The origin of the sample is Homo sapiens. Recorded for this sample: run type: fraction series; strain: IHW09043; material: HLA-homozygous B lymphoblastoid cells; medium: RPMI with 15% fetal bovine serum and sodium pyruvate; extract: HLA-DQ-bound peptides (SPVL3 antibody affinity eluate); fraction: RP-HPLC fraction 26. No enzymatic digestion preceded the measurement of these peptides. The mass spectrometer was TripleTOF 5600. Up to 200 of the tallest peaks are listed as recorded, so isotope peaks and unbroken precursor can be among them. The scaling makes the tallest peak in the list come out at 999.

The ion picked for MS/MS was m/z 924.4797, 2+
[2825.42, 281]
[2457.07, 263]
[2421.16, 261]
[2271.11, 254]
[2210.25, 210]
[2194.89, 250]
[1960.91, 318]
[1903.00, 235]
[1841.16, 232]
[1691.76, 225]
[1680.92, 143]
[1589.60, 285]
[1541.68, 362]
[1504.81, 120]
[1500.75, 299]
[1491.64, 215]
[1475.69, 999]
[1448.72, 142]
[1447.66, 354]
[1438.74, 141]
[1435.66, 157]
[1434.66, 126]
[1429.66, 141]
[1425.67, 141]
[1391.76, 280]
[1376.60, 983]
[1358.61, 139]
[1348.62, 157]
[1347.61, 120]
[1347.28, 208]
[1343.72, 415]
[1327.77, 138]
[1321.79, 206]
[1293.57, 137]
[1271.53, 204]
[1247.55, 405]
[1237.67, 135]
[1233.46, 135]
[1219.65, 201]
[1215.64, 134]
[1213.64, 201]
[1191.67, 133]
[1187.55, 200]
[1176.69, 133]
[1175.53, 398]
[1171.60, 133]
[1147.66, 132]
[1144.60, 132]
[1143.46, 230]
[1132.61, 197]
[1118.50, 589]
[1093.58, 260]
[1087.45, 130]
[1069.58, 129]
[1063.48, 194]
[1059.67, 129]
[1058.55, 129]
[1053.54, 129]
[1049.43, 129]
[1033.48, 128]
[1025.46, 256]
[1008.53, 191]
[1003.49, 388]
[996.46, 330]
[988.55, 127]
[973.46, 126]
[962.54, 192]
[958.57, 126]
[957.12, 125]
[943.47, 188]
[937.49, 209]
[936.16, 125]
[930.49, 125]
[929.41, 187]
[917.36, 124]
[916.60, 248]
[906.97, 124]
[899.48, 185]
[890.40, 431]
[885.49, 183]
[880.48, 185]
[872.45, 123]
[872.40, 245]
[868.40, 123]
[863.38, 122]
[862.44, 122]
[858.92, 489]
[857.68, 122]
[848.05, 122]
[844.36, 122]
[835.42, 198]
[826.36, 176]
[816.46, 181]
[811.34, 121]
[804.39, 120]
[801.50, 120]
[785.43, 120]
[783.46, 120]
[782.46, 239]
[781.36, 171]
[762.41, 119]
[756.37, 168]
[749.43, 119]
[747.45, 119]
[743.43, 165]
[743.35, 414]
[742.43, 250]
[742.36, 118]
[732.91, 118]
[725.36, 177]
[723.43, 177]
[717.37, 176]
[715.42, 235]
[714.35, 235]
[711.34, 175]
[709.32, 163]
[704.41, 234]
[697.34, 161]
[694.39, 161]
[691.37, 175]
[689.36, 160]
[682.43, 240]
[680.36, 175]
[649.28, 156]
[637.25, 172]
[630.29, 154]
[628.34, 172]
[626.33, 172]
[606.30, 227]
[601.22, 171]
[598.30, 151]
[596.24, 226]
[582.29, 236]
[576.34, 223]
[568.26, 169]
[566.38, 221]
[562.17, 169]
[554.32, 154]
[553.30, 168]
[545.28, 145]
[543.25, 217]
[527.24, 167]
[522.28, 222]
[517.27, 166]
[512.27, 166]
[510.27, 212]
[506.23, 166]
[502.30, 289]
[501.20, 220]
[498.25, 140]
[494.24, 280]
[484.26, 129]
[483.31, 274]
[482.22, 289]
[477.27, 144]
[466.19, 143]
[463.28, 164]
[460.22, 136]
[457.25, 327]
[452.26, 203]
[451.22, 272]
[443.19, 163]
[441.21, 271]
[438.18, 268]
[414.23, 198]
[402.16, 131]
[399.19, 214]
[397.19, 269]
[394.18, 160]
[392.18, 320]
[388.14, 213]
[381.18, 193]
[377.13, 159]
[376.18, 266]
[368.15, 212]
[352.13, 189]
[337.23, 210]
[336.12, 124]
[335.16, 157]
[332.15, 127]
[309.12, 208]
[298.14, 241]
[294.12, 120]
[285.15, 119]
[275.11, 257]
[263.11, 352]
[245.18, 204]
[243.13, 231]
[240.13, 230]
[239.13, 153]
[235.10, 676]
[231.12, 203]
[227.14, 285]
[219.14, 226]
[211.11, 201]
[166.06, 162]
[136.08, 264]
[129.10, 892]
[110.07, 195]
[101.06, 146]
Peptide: DFLETHFLDEEVKLI, very high
PTMs: none; Calculated monoisotopic mass: 1846.9353 Da; Species: Homo sapiens; Measured neutral mass: 1846.945 Da
Annotated peaks: 110.07 immonium H, 235.10 a2, 376.18 b3, 414.23 y7-H2O²⁺, 553.30 y9²⁺, 743.35 b6, 858.92 b14²⁺, 872.40 b7-H2O, 890.40 b7, 1003.49 b8, 1118.50 b9, 1247.55 b10, 1343.72 y11, 1376.60 b11, 1475.69 b12